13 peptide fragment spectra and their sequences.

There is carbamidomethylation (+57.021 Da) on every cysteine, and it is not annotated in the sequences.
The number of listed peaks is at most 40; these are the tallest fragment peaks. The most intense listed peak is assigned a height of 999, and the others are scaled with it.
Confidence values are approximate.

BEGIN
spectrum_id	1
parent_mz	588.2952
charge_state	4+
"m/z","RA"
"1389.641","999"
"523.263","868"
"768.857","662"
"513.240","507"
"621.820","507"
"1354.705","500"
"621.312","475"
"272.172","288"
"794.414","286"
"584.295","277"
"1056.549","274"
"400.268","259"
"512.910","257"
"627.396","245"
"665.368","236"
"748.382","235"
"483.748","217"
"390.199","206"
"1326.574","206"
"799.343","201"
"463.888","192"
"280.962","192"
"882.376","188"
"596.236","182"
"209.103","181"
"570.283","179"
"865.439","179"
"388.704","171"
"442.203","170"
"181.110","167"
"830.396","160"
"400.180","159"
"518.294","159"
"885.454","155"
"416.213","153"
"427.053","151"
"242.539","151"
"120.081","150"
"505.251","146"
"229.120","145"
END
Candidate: HAVGASPQTM(ox)LGQGNEEQVKPR, 0.90
Mods: oxidation on M10 | Precursor error: +0.9 ppm | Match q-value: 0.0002 | Observed mass: 2349.152 Da | Order not fixed by the main ion series: H1-A2, V3-S6, P7-Q8, T9-M10, G12-Q13, G14-E17, Q18-V19, P21-R22
Interpreted peaks: 181.11 a2, 209.10 b2, 272.17 y2, 400.27 y3, 416.21 b9-H2O++, 505.25 b6-H2O, 523.26 b6, 584.30 y10-NH3++, 621.31 y11++, 627.40 y5, 748.38 b8, 1056.55 y9, 1354.71 y12

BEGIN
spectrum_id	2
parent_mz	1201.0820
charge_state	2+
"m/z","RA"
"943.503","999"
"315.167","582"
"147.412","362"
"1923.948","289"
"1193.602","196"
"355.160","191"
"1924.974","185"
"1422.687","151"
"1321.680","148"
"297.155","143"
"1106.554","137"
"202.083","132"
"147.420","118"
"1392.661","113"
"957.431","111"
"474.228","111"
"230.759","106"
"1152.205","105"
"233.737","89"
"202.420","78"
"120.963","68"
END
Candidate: NSLYPEQFTQSYPQETEVLK, 0.90
Mods: none | Precursor error: +0.4 ppm | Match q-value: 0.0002 | Observed mass: 2400.149 Da | Order not fixed by the main ion series: N1-S2, P5-F8, P13-K20
Interpreted peaks: 202.08 b2, 297.16 b3-H2O, 315.17 b3, 355.16 PEQ internal, 943.50 y8, 1106.55 y9, 1193.60 y10, 1321.68 y11, 1422.69 y12, 1923.95 y16

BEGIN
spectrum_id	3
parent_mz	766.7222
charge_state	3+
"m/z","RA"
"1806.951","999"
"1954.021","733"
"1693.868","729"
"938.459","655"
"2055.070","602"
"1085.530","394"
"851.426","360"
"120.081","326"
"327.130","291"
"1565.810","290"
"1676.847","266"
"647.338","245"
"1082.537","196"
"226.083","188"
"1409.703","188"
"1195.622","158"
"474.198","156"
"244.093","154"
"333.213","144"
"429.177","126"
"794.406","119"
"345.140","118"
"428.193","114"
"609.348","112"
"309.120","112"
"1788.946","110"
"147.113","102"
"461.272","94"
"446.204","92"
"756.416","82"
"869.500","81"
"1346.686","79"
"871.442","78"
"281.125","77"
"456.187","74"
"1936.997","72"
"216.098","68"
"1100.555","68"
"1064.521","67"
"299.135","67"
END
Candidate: ENTFIQRPNIFSGFGEQSVK, 0.99
Mods: none | Precursor error: +0.3 ppm | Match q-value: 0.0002 | Observed mass: 2297.145 Da | Order not fixed by the main ion series: E1-N2, P8-N9, G15-E16, S18-V19
Interpreted peaks: 120.08 Imm-F, 147.11 y1, 216.10 a2, 226.08 b2-H2O, 244.09 b2, 327.13 b3-H2O, 333.21 y3, 345.14 b3, 461.27 y4, 474.20 b4-H2O, 647.34 y6, 794.41 y7, 851.43 y8, 871.44 b7-H2O, 938.46 y9, 1082.54 b9-H2O, 1085.53 y10, 1100.56 b9, 1195.62 b10-H2O, 1409.70 y13, 1565.81 y14, 1676.85 y15-NH3, 1693.87 y15, 1788.95 y16-H2O, 1806.95 y16, 1937.00 y17-NH3, 1954.02 y17, 2055.07 y18

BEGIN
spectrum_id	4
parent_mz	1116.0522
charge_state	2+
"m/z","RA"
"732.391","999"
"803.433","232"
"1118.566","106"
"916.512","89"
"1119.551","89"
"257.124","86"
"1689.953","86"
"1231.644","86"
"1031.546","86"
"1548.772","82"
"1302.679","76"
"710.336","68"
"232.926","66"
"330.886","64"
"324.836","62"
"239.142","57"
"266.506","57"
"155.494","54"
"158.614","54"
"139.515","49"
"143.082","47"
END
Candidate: AANAQNLDMALSDLAPSAATASK, 0.90
Mods: none | Precursor error: -0.1 ppm | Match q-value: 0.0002 | Observed mass: 2230.090 Da | Order not fixed by the main ion series: A4-L7, D8-M9, P16-K23
Interpreted peaks: 143.08 b2, 257.12 b3, 732.39 y8, 803.43 y9, 916.51 y10, 1031.55 y11, 1118.57 y12, 1231.64 y13, 1302.68 y14, 1548.77 y16

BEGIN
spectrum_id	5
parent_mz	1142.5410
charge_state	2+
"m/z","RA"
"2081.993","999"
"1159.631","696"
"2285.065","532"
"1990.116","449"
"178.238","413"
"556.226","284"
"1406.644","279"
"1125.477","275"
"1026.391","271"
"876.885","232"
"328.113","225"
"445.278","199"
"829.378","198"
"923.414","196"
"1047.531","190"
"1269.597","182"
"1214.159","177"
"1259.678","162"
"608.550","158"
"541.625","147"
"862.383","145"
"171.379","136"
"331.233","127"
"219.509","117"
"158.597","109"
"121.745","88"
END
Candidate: MAPDDLDMHVIYDVSHNIAK, 0.90
Mods: none | Precursor error: +0.5 ppm | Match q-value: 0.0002 | Observed mass: 2283.067 Da | Order not fixed by the main ion series: M1-A2, P3-H9, I11-H16, I18-K20
Interpreted peaks: 328.11 PDD internal, 331.23 y3, 445.28 y4, 556.23 PDDLD internal, 1026.39 b9, 1125.48 b10, 1159.63 y10, 2081.99 y18

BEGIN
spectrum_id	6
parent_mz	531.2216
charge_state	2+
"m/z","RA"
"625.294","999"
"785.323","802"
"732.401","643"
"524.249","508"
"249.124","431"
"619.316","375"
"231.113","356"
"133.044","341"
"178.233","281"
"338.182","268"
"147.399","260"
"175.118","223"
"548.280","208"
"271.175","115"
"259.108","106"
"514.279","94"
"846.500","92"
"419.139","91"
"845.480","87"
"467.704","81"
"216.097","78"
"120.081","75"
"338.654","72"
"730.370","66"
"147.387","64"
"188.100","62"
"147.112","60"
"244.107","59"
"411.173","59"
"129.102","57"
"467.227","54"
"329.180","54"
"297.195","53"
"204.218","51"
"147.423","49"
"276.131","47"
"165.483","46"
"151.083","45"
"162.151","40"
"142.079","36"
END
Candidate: EFCTGEYR, 0.99
Mods: only the fixed ones | Precursor error: +0.2 ppm | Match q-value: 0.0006 | Observed mass: 1060.429 Da | Order not fixed by the main ion series: E1-F2
Interpreted peaks: 120.08 Imm-F, 133.04 Imm-C(cam), 175.12 y1, 249.12 a2, 259.11 b2-H2O, 338.18 y2, 419.14 b3-H2O, 467.23 y3, 524.25 y4, 625.29 y5, 785.32 y6

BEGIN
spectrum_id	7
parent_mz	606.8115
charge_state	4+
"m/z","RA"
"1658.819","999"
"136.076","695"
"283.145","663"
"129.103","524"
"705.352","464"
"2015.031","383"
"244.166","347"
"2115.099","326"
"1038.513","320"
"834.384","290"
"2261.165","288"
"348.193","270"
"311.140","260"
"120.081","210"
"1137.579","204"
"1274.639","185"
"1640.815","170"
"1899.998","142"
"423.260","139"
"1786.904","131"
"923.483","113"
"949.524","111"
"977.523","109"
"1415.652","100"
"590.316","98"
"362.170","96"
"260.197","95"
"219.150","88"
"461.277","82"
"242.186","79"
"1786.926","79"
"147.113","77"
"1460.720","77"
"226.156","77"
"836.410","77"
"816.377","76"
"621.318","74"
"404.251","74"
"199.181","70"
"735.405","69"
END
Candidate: YFVDLKPTWHVDSTESFKPK, 0.99
Mods: none | Precursor error: +0.3 ppm | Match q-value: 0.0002 | Observed mass: 2423.217 Da | Order not fixed by the main ion series: P7-T8, S13-T14, E15-K18
Interpreted peaks: 120.08 Imm-F, 129.10 y1-H2O, 136.08 Imm-Y, 147.11 y1, 226.16 y2-H2O, 242.19 LK internal, 244.17 y2, 283.15 a2, 311.14 b2, 362.17 FVD internal, 621.32 PTWHV internal, 735.41 y6, 836.41 b14-H2O++, 923.48 y8, 1038.51 y9, 1137.58 y10, 1274.64 y11, 1460.72 y12, 1640.82 y14-H2O, 1658.82 y14, 1786.90 y15, 1900.00 y16, 2015.03 y17, 2261.17 y19

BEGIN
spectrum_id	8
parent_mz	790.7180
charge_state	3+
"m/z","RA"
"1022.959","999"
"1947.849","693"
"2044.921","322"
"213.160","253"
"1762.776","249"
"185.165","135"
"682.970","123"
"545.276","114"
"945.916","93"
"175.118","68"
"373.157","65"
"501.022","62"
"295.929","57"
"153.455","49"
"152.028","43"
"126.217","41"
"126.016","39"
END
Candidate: IVIPGGAGGSGSRNEQEGEGGTGQR, 0.90
Mods: none | Precursor error: +0.1 ppm | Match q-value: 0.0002 | Observed mass: 2369.132 Da | Order not fixed by the main ion series: I1-V2, G6-A7, G8-Q24
Interpreted peaks: 175.12 y1, 185.17 a2, 213.16 b2, 945.92 y20++, 1022.96 y22++, 1762.78 y18, 1947.85 y21, 2044.92 y22

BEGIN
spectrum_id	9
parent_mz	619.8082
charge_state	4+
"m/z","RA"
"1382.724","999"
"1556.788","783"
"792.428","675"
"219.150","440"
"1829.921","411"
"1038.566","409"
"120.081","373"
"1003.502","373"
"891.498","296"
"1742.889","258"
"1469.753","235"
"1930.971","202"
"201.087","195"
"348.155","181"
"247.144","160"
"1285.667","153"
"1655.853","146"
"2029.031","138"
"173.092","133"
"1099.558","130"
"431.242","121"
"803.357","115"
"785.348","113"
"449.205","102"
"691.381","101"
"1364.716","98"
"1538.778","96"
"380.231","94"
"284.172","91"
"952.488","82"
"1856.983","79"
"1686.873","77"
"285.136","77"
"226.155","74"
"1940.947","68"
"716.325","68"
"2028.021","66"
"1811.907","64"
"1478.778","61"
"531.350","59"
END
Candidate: FVDSPTSSVSSPGPKPVNFDFHK, 0.99
Mods: none | Precursor error: -1.3 ppm | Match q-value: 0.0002 | Observed mass: 2475.204 Da | Order not fixed by the main ion series: F1-V2, D3-S4, P5-T6, G13-K15, P16-F19, H22-K23
Interpreted peaks: 120.08 Imm-F, 219.15 a2, 226.16 PK internal, 247.14 b2, 284.17 y2, 285.14 FH internal, 380.23 PGPK internal, 431.24 y3, 449.21 b4, 716.33 b7-H2O, 803.36 b8-H2O, 1003.50 y8, 1285.67 y11, 1364.72 y12-H2O, 1382.72 y12, 1469.75 y13, 1538.78 y14-H2O, 1556.79 y14, 1655.85 y15, 1742.89 y16, 1811.91 y17-H2O, 1829.92 y17, 1930.97 b19, 2028.02 y19, 2029.03 y19 iso1

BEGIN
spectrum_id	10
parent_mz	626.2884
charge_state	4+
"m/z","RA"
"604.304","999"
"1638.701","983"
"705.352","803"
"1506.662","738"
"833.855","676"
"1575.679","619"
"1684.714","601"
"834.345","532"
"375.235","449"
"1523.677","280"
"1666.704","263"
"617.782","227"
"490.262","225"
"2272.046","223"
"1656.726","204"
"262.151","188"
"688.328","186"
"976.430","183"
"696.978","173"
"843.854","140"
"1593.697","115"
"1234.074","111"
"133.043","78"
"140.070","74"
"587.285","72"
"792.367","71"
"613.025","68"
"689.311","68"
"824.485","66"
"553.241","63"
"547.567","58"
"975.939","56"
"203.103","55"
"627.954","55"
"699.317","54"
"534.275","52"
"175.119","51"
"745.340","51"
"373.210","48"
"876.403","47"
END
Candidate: ETLAHHYEREEECLTNDLSR, 0.90
Mods: only the fixed ones | Precursor error: +0.2 ppm | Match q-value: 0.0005 | Observed mass: 2501.124 Da | Order not fixed by the main ion series: E1-T2, L3-H5, H6-C13
Interpreted peaks: 133.04 Imm-C(cam), 175.12 y1, 203.10 a2, 262.15 y2, 375.24 y3, 490.26 y4, 587.29 y5-NH3, 604.30 y5, 688.33 y6-NH3, 689.31 b11-H2O++, 705.35 y6, 833.86 b13-H2O++, 834.35 b13-NH3++, 975.94 y15++, 1506.66 b12-H2O, 1666.70 b13-H2O, 1684.71 b13, 2272.05 y18

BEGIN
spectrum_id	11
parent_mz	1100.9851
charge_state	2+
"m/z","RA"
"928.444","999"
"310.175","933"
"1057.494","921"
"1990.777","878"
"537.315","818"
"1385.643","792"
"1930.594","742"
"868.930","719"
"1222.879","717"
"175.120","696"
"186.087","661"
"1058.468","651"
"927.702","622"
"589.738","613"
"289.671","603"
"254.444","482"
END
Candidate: GQENGSENNTIEDFENIYK, 0.90
Mods: none | Precursor error: +0.0 ppm | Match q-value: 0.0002 | Observed mass: 2199.956 Da | Order not fixed by the main ion series: G1-Q2, E3-N8, N9-I11, D13-I17, Y18-K19
Interpreted peaks: 186.09 b2, 310.18 y2, 928.44 y7, 1057.49 y8, 1385.64 y11

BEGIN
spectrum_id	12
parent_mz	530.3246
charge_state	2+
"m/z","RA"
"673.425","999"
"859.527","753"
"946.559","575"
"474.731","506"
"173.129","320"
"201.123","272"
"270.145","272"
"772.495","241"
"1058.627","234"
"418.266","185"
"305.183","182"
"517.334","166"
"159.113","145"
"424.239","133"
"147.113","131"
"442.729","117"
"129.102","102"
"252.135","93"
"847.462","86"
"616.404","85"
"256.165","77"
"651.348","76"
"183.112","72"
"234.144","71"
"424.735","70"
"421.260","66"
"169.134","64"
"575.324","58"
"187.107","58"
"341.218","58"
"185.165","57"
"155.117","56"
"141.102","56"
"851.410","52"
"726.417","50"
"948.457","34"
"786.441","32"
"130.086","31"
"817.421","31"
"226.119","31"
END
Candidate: LSSVGVVIASK, 0.99
Mods: none | Precursor error: +1.0 ppm | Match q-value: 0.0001 | Observed mass: 1058.635 Da | Order not fixed by the main ion series: none
Interpreted peaks: 129.10 y1-H2O, 130.09 y1-NH3, 147.11 y1, 159.11 SV-CO internal, 173.13 a2, 183.11 b2-H2O, 187.11 SV internal, 201.12 b2, 234.14 y2, 256.17 VGV internal, 270.15 b3-H2O, 305.18 y3, 418.27 y4, 421.26 y9-H2O++, 517.33 y5, 616.40 y6, 673.43 y7, 772.50 y8, 859.53 y9, 946.56 y10

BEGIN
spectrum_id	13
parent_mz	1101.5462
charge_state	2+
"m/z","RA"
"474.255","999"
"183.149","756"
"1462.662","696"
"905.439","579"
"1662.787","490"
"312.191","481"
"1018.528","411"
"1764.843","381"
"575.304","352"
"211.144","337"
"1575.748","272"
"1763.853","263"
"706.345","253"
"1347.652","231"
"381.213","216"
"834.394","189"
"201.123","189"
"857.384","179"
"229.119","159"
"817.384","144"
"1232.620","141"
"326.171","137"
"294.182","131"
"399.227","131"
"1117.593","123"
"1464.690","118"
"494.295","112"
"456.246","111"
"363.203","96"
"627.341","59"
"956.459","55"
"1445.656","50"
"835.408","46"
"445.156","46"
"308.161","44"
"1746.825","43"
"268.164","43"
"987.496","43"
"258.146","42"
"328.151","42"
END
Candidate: EVPITSIDDDVIAQMTPTEK, 0.99
Mods: none | Precursor error: +0.2 ppm | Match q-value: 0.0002 | Observed mass: 2201.078 Da | Order not fixed by the main ion series: E1-V2, P17-K20
Interpreted peaks: 183.15 PI-CO internal, 201.12 a2, 211.14 PI internal, 229.12 b2, 258.15 y2-H2O, 294.18 PIT-H2O internal, 308.16 b3-H2O, 312.19 PIT internal, 326.17 b3, 328.15 PTE internal, 399.23 PITS internal, 445.16 DDDV internal, 456.25 y4-H2O, 474.26 y4, 575.30 y5, 627.34 b6, 706.35 y6, 817.38 y7-NH3, 834.39 y7, 905.44 y8, 987.50 y18++, 1018.53 y9, 1117.59 y10, 1232.62 y11, 1347.65 y12, 1445.66 y13-NH3, 1462.66 y13, 1575.75 y14, 1662.79 y15, 1746.83 y16-NH3, 1763.85 y16, 1764.84 y16 iso1

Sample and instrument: Species listed for the study: Spodoptera frugiperda and Trichoplusia ni. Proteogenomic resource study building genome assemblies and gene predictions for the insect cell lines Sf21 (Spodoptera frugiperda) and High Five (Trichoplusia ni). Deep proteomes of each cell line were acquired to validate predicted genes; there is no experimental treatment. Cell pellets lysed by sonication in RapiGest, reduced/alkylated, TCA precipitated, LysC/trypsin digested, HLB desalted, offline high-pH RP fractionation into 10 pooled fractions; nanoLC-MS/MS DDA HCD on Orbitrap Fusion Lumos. Digestion of the proteins employed trypsin. Processing: isotope clusters collapsed and converted to charge 1; other peaks left as measured.